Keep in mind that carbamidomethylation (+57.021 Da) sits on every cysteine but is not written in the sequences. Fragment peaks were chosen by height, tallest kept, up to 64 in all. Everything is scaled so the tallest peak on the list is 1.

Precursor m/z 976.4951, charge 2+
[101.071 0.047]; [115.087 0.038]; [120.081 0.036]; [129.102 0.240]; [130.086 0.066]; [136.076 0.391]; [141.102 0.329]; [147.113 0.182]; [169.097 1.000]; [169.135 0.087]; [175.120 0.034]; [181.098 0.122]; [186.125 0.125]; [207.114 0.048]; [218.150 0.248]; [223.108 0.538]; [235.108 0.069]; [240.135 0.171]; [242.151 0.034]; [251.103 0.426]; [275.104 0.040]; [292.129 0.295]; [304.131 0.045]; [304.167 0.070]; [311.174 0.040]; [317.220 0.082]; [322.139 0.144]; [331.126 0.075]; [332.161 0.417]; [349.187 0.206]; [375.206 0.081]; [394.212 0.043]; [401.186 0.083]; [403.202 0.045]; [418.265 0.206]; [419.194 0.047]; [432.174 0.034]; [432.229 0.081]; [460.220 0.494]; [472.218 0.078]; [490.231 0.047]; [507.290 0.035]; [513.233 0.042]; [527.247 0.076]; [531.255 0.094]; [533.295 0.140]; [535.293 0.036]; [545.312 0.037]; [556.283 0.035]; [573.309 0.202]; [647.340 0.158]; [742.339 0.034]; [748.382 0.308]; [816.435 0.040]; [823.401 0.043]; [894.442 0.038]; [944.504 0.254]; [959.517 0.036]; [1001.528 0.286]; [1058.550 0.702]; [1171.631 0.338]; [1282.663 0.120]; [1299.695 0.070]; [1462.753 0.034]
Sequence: SYAPAYQLGGPVTNDTVAK
Chance of being right: 99%
Not ruled out: -
Modifications: none; Calculated monoisotopic mass: 1950.9687 Da; Error: +3.6 ppm; Intensity explained: 84%; Protein match: Dehydrogenase FUB6 (mig-4, Q7S2T5); Residues: 67-85; Protein's organism: Neurospora crassa; Precursor neutral mass: 1950.976 Da
Fragment matches:
imm Q: 101.071
y(1)-H2O: 129.102
y(1)-NH3: 130.086
imm Y: 136.076
internal-AP-CO: 141.102
y(1): 147.113
internal-AP: 169.097
internal-YA-CO: 207.114
y(2): 218.150
a(2): 223.108
internal-YA: 235.108
internal-APA: 240.135
internal-QL: 242.151
b(2): 251.103
internal-YQ: 292.129
b(3)-H2O: 304.131
internal-GGPV: 311.174
y(3): 317.220
b(3): 322.139
internal-TND: 331.126
internal-YAP: 332.161
b(4)-H2O: 401.186
y(4): 418.265
b(4): 419.194
internal-TNDT: 432.174
internal-PAYQ: 460.220
b(5)-H2O: 472.218
b(5): 490.231
internal-PVTND: 527.247
y(5): 533.295
y(6): 647.340
y(7): 748.382
b(8): 894.442
y(9): 944.504
y(10): 1001.528
y(11): 1058.550
y(12): 1171.631
y(13)-NH3: 1282.663
y(13): 1299.695
y(14): 1462.753

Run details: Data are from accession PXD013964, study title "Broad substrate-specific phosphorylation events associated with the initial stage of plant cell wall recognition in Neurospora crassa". Species sampled: Neurospora crassa. Sample conditions: strain: FGSC 2489; genotype: wild type; medium: Vogel's salts, pre-grown on 2% sucrose; treatment: D-galacturonic acid + L-rhamnose; dose: 1 mM each; time: 2 minute. Protease used: trypsin. Mass spectrometer: Q Exactive.